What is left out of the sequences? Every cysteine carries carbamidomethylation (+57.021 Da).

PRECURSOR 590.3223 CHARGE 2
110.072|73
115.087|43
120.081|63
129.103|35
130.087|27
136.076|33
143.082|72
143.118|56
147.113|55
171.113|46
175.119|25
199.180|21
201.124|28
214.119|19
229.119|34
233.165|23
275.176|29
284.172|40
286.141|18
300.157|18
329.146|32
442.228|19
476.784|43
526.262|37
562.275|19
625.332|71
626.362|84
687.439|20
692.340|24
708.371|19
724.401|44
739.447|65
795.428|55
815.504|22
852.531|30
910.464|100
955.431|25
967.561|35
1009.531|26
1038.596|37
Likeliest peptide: GLVDAVVYTSR, confident
Mass error: +0.4 ppm
Explained intensity: 29%
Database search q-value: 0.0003
Protein's organism: Gallus gallus
Annotation:
110.072|73 <n/a>
115.087|43 <n/a>
120.081|63 <n/a>
129.103|35 <n/a>
130.087|27 <n/a>
136.076|33 <immonium Y>
143.082|72 <n/a>
143.118|56 <a2>
147.113|55 <n/a>
171.113|46 <b2>
175.119|25 <y1>
199.180|21 <n/a>
201.124|28 <n/a>
214.119|19 <n/a>
229.119|34 <n/a>
233.165|23 <n/a>
275.176|29 <n/a>
284.172|40 <n/a>
286.141|18 <VDA internal>
300.157|18 <n/a>
329.146|32 <n/a>
442.228|19 <n/a>
476.784|43 <n/a>
526.262|37 <y4>
562.275|19 <n/a>
625.332|71 <y5>
626.362|84 <n/a>
687.439|20 <n/a>
692.340|24 <n/a>
708.371|19 <n/a>
724.401|44 <y6>
739.447|65 <n/a>
795.428|55 <n/a>
815.504|22 <n/a>
852.531|30 <n/a>
910.464|100 <y8>
955.431|25 <n/a>
967.561|35 <n/a>
1009.531|26 <y9>
1038.596|37 <n/a>

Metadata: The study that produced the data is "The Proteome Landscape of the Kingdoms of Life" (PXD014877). Recorded for this sample: organism: Gallus gallus; fraction: high-pH fraction 7. Enzyme: trypsin. Precursors were fragmented using HCD; instrument: Q Exactive.